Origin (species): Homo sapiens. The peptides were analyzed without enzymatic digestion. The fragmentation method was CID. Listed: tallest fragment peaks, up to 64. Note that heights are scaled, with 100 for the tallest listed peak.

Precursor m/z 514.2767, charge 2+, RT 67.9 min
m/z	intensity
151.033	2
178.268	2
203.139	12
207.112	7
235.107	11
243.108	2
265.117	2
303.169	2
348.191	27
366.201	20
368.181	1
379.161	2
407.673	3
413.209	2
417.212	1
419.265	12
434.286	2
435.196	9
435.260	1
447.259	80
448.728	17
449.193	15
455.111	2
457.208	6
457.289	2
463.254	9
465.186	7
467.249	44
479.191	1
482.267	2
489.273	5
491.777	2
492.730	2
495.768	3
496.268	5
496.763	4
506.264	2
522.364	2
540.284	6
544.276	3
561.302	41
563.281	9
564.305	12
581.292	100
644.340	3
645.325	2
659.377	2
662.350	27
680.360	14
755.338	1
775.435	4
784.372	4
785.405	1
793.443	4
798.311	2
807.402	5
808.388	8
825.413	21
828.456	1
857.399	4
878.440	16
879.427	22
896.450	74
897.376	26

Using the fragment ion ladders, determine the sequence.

With a charge of 2+, the precursor at m/z 514.2767 amounts to 1026.539 Da as a neutral molecule.

y ladder (C-terminus first), start = water + proton (19.018):
y2 203.139: +184.121 = a gap consistent with A + L/I
y3 366.201: +163.062 = Y
y4 467.249: +101.048 = T
y5 581.292: +114.043 = N
y6 680.360: +99.068 = V
y7 793.443: +113.083 = L/I
Spacing between the final y ion and MH+: 234.10 = a gap consistent with A + Y, or F + S, or H + P

With a proton (1.007) as the starting point, the b ladder from the N-terminus reads:
b2 235.107: +234.100 = a gap consistent with A + Y, or F + S, or H + P
b3 348.191: +113.084 = L/I
b4 447.259: +99.068 = V
b5 561.302: +114.043 = N
b6 662.350: +101.048 = T
b7 825.413: +163.063 = Y
b8 896.450: +71.037 = A
Subtract the last b ion from the whole peptide (MH+, less water): 113.09 = L/I

Putting the steps together: [gap 234.100]LVNTYAL. This is not a full sequence. Leu and Ile weigh the same, so both are written L.

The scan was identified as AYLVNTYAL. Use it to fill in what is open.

The gap of 234.100 is AY, calculated 234.100.
The peptide's calculated mass is 1026.539 Da.

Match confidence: 99%
Fragment annotation: 203.139 y2+ | 207.112 a2+ | 235.107 b2+ | 265.117 internal TY | 348.191 b3+ | 366.201 y3+ | 379.161 internal NTY | 419.265 a4+ | 447.259 b4+ | 467.249 y4+ | 544.276 b5-NH3+ | 561.302 b5+ | 563.281 y5-H2O+ | 581.292 y5+ | 644.340 b6-H2O+ | 645.325 b6-NH3+ | 662.350 b6+ | 680.360 y6+ | 775.435 y7-H2O+ | 793.443 y7+ | 807.402 b7-H2O+ | 808.388 b7-NH3+ | 825.413 b7+ | 878.440 b8-H2O+ | 879.427 b8-NH3+ | 896.450 b8+